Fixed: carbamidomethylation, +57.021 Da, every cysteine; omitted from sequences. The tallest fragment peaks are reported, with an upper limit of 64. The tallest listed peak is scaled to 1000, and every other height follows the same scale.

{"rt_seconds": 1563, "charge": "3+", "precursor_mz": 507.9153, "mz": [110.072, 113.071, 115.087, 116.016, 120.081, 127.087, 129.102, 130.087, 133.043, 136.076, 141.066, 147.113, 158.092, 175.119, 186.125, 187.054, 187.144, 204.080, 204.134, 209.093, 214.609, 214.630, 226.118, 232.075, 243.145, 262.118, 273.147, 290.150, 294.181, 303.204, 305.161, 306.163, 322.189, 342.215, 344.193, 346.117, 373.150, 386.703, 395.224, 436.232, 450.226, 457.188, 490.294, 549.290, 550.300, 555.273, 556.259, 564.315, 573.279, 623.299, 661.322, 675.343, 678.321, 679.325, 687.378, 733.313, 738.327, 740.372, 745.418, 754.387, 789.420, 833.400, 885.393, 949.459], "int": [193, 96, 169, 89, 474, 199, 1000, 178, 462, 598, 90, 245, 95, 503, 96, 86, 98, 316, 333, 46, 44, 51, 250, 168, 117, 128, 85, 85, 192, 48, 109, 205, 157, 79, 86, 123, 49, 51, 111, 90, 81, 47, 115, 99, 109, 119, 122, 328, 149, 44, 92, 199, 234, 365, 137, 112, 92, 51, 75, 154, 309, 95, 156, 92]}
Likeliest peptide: CANKVCPQGGFVGK, probability 99%
Mods: only the fixed ones; Molecular formula: C64H104N20O19S2; Monoisotopic mass: 1520.7228 Da; Precursor error: +0.8 ppm; Bond coverage: 8 of 13; Protein: Metalloendopeptidase (DPMN_149958, A0A9D4FCS7); Position in protein: 1052-1065; Neutral mass: 1520.724 Da; Residues the ladder does not order: C1-A2, K4-V5, P7-Q8, G9-F11
Explained peaks:
129.102: y1-H2O+
120.081: Imm-F
133.043: a1+
204.134: y2+
564.315: y6+
204.080: a2+
789.420: y8+
147.113: y1+
675.343: y7-NH3+
130.087: y1-NH3+
232.075: b2+
573.279: b5+
262.118: internal-GGF
346.117: b3+
556.259: b5-NH3+
555.273: b5-H2O+
733.313: b6+
186.125: y2-H2O+
949.459: y9+
342.215: internal-NKV
386.703: y8-NH3++
303.204: y3+
457.188: b4-NH3+

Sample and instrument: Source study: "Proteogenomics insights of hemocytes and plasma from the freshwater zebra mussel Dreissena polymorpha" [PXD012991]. The sample comes from Dreissena polymorpha. The protein sample was treated with trypsin for digestion. Mass spectrometer used: Q Exactive.